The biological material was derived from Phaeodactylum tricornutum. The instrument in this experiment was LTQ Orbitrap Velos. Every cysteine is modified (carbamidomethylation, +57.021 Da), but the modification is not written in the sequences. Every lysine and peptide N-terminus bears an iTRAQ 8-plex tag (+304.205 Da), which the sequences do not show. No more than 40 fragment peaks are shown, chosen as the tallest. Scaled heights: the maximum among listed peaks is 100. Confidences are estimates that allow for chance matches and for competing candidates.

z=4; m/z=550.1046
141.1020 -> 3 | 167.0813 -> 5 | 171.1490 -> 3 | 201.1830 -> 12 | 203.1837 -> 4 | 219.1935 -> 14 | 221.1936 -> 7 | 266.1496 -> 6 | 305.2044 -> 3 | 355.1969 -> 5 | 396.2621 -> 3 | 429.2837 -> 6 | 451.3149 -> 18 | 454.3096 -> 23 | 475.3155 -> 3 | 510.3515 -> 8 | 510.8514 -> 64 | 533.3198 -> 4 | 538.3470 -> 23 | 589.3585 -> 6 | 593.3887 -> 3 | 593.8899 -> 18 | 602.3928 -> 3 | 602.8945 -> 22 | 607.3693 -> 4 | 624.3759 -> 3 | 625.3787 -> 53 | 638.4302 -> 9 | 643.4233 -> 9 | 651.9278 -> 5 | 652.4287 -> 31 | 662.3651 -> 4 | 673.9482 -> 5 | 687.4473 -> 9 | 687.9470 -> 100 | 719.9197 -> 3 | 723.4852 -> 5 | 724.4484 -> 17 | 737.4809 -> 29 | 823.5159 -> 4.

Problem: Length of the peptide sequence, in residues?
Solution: Peptide length = 13 residues.

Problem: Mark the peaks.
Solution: internal-PSVA at 355.1969; y1 at 451.3149; b3++ at 454.3096; b2 at 475.3155; b4++ at 510.8514; y2 at 538.3470; y9++ at 589.3585; b6-H2O++ at 593.8899; b6++ at 602.8945; y3-H2O at 607.3693; y3 at 625.3787; b7-H2O++ at 643.4233; b7++ at 652.4287; b8++ at 687.9470; y4 at 724.4484; b9++ at 737.4809; y5 at 823.5159

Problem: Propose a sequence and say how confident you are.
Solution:
1. GLKLPSVAVVSSK (0.99)

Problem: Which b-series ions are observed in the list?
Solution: b2, b3, b4, b6, b7, b8 and b9.

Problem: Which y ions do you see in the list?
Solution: y1, y2, y3, y4, y5 and y9.

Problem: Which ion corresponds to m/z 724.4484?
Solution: mz=724.4484; ion=y4; description=the last 4 residues (VSSK), charge 1+

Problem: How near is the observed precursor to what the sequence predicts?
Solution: Theoretical m/z 550.1066; mass error -3.7 ppm.